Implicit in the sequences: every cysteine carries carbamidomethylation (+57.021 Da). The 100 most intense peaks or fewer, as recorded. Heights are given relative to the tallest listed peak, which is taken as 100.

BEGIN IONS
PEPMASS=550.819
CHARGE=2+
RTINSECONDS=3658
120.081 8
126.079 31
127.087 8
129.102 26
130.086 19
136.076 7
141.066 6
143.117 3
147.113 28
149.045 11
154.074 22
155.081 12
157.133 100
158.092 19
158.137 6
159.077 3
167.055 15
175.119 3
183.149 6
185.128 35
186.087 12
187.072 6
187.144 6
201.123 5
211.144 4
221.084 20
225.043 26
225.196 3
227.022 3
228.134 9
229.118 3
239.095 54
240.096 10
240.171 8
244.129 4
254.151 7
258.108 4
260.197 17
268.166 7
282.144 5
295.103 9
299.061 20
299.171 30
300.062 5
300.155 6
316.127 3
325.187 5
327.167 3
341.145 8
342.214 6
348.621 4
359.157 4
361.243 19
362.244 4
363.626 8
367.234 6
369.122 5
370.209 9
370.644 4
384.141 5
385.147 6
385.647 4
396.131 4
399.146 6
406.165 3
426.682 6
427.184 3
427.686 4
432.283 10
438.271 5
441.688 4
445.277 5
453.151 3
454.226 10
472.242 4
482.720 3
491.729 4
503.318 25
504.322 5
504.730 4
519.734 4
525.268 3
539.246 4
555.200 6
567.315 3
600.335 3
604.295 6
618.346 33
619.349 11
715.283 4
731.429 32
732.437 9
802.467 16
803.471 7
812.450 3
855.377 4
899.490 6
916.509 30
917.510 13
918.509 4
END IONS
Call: ALNALN[Deamidated]AATLK, probability 99%
Molecular formula: C48H85N13O16 | Theoretical neutral mass: 1099.6237 Da | Bonds covered: 9 of 10 | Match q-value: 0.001 | Neutral mass: 1099.623 Da
Identified fragments: [(129.102, "y1-H2O"), (130.086, "y1-NH3"), (147.113, "y1"), (157.133, "a2"), (158.092, "NA-CO internal"), (158.137, "a2 13C"), (159.077, "N[Deamidated]A-CO internal"), (185.128, "b2"), (186.087, "NA internal"), (187.072, "N[Deamidated]A internal"), (201.123, "LN[Deamidated]-CO internal"), (228.134, "LN internal"), (229.118, "LN[Deamidated] internal"), (244.129, "AAT internal"), (258.108, "N[Deamidated]AA internal"), (260.197, "y2"), (282.144, "b3-NH3"), (299.171, "b3"), (300.155, "ALN[Deamidated] internal"), (342.214, "a4"), (359.157, "N[Deamidated]AAT internal"), (361.243, "y3"), (362.244, "y3 13C"), (370.209, "b4"), (432.283, "y4"), (503.318, "y5"), (504.322, "y5 13C"), (600.335, "y6-H2O"), (618.346, "y6"), (619.349, "y6 13C"), (731.429, "y7"), (732.437, "y7 13C"), (802.467, "y8"), (803.471, "y8 13C"), (899.490, "y9-NH3"), (916.509, "y9"), (917.510, "y9 13C"), (918.509, "y9 13C2")]

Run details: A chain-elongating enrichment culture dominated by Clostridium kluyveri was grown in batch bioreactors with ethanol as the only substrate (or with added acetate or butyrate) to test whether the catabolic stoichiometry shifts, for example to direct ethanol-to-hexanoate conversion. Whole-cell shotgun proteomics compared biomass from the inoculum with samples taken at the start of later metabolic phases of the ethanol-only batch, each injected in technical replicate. The sample: organism: Clostridium kluyveri-dominated enrichment culture; material: cell pellet; medium: mineral medium. Digest: trypsin. Mass spectrometer: Q Exactive. Fragmentation method: HCD.